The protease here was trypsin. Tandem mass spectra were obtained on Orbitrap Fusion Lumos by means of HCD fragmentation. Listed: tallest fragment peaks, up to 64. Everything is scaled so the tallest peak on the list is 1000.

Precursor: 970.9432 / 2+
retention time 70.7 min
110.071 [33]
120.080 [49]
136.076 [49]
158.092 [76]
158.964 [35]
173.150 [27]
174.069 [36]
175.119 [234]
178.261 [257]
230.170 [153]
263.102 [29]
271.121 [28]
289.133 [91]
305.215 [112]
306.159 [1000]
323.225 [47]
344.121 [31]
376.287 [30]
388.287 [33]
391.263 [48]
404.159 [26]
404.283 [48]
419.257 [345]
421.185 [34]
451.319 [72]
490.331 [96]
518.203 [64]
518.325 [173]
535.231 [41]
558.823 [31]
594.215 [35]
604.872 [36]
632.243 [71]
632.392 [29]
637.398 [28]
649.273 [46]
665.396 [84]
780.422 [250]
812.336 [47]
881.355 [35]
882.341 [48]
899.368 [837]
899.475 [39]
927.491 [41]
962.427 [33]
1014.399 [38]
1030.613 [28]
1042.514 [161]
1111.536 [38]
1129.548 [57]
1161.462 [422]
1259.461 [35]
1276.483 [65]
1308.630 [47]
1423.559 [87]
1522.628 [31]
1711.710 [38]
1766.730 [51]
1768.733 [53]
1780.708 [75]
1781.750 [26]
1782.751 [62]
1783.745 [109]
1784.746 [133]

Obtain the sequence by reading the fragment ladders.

In neutral form, the 2+ precursor at m/z 970.9432 has a mass of 1939.872 Da.

Reading from the C-terminal end, the y series starts at water plus a proton (19.018):
y1 175.119: +156.101 = R
y2 306.159: +131.040 = M
y3 421.185: +115.026 = D
y4 535.231: +114.046 = N
y5 649.273: +114.042 = N
y6 812.336: +163.063 = Y
y7 899.368: +87.032 = S
y8 1014.399: +115.031 = D
y9 1161.462: +147.063 = F
y10 1276.483: +115.021 = D
y11 1423.559: +147.076 = F
y12 1522.628: +99.069 = V
MH+ minus the last y ion: 418.25 = N with the terminal +304.21

The b series is read from the N-terminus and starts from a proton (1.007):
b1 419.257: +418.250 = N with the terminal +304.21
b2 518.325: +99.068 = V
b3 665.396: +147.071 = F
b4 780.422: +115.026 = D
b5 927.491: +147.069 = F
b6 1042.514: +115.023 = D
b7 1129.548: +87.034 = S

Matched peptide: [+304.2071]-NVFDFDSYNNDMR. Calculated mass: 1939.870 Da.

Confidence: 99%
Assigned peaks: 120.08 (imm. F) | 136.08 (imm. Y) | 158.09 (y1-NH3) | 175.12 (y1) | 263.10 (int(FD)) | 289.13 (y2-NH3) | 305.22 (tag ion) | 306.16 (y2) | 344.12 (int(NND)) | 391.26 (a1) | 404.16 (y3-NH3) | 419.26 (b1) | 421.19 (y3) | 490.33 (a2) | 518.20 (y4-NH3) | 518.33 (b2) | 535.23 (y4) | 632.24 (y5-NH3) | 637.40 (a3) | 649.27 (y5) | 665.40 (b3) | 780.42 (b4) | 812.34 (y6) | 881.36 (y7-H2O) | 882.34 (y7-NH3) | 899.37 (y7) | 927.49 (b5) | 962.43 (prec-NH3++) | 1014.40 (y8) | 1042.51 (b6) | 1111.54 (b7-H2O) | 1129.55 (b7) | 1161.46 (y9) | 1259.46 (y10-NH3) | 1276.48 (y10) | 1423.56 (y11) | 1522.63 (y12)